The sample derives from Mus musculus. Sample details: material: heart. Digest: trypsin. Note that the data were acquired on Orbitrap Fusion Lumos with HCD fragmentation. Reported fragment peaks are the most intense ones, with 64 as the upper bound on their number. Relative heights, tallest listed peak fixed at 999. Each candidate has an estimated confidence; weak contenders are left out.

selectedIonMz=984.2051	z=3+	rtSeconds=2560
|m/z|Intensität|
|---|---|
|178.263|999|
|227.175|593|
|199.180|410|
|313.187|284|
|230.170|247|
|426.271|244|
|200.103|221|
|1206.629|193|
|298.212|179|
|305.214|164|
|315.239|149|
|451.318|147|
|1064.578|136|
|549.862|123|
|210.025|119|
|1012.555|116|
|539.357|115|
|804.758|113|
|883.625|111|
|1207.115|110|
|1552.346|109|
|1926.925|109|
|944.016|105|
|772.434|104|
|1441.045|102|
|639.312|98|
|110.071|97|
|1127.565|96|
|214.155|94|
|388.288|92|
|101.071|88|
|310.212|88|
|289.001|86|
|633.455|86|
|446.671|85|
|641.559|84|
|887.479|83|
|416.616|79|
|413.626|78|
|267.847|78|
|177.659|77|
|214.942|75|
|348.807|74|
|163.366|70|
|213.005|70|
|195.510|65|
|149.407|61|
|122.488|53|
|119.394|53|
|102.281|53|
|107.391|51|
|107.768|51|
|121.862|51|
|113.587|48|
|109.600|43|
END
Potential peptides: {"ILAQITGTEHLTESENDNTK(+304.21)K(+304.21)": "confident, 99%"}
Calculated monoisotopic mass: 2949.5904 Da; Matched intensity: 44%; Backbone bonds with an ion: 11 of 20; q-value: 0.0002; Source protein: PDZ and LIM domain protein 5 (Pdlim5, Q8CI51); Residues: 285-305; Taxon: Mus musculus; Order not shown by the fragments: T6-E9, T12-E13, S14-D17, N18-T19
Fragment ions: 227.175 is b2 | 199.180 is a2 | 313.187 is LAQ internal | 426.271 is b4 | 1206.629 is y16^2 | 298.212 is b3 | 305.214 is tag ion | 451.318 is y1 | 1064.578 is b10 | 549.862 is y4^2 | 1012.555 is y12^2 | 539.357 is b5 | 883.625 is y2 | 944.016 is y11^2 | 772.434 is y8^2 | 110.071 is Imm-H | 101.071 is Imm-Q | 887.479 is y10^2